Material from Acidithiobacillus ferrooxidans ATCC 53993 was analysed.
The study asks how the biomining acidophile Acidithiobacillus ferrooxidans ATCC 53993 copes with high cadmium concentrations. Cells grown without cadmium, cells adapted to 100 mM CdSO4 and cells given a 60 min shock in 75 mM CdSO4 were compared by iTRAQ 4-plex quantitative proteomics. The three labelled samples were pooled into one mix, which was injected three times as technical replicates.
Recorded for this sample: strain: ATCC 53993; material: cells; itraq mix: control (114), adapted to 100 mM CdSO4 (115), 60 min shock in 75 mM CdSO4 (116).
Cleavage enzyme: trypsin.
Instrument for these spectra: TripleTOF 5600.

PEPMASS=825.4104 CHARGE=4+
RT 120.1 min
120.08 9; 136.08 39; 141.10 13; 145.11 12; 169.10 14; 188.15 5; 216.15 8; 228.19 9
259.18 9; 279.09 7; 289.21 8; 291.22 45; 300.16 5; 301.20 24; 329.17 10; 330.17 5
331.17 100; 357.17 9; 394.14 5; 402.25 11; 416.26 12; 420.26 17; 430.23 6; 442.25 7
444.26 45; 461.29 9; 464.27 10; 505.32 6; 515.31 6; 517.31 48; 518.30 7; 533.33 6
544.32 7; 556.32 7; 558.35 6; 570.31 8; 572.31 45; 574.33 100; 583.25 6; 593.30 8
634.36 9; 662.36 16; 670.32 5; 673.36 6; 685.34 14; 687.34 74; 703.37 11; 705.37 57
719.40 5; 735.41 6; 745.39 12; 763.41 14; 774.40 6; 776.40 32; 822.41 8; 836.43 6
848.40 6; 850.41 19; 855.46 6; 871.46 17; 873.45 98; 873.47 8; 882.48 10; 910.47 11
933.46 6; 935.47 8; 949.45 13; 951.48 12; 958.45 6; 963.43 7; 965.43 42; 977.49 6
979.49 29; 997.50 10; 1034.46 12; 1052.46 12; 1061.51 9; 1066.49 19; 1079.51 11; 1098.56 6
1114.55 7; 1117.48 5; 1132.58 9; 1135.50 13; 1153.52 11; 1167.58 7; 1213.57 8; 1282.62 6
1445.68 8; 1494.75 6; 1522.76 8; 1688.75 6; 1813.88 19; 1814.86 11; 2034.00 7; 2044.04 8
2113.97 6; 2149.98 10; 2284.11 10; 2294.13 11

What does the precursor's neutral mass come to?
That works out to 3297.612 Da: (m/z − 1.00728) × 4.

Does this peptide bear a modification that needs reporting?
Yes, report an iTRAQ 4-plex tag on the N-terminus, an iTRAQ 4-plex tag on K11 and an iTRAQ 4-plex tag on K25.

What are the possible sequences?
[iTRAQ4plex]-ADIQDYDSTPK[iTRAQ4plex]YETFSYLPAMGPEK[iTRAQ4plex], 99%

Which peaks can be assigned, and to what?
mz,ion
291.22,y1
420.26,y2
517.31,y3
574.33,y4
705.37,y5
776.40,y6
873.45,y7
1167.58,y18++
216.15,b1
331.17,b2
444.26,b3
572.31,b4
687.34,b5
850.41,b6
965.43,b7
1052.46,b8
1153.52,b9
1522.76,b11
1814.86,b13
958.45,b14++
2149.98,b16
1213.57,b18++
402.25,y2-H2O
556.32,y4-H2O
855.46,y7-H2O
1132.58,y9-NH3
670.32,b5-NH3
1034.46,b8-H2O
1135.50,b9-H2O
949.45,b14-H2O++
1066.49,b16-H2O++
188.15,a1
416.26,a3
544.32,a4
822.41,a6
1494.75,a11
141.10,PA-CO internal
169.10,PA internal
279.09,DY internal
634.36,TPK[iTRAQ4plex]Y internal
662.36,PK[iTRAQ4plex]YE internal
763.41,PK[iTRAQ4plex]YET internal
910.47,PK[iTRAQ4plex]YETF internal
120.08,imm(F)
136.08,imm(Y)
145.11,cleaved tag

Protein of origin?
Ribulose bisphosphate carboxylase small subunit (cbbS-2, B7JB29), residues 2 to 26.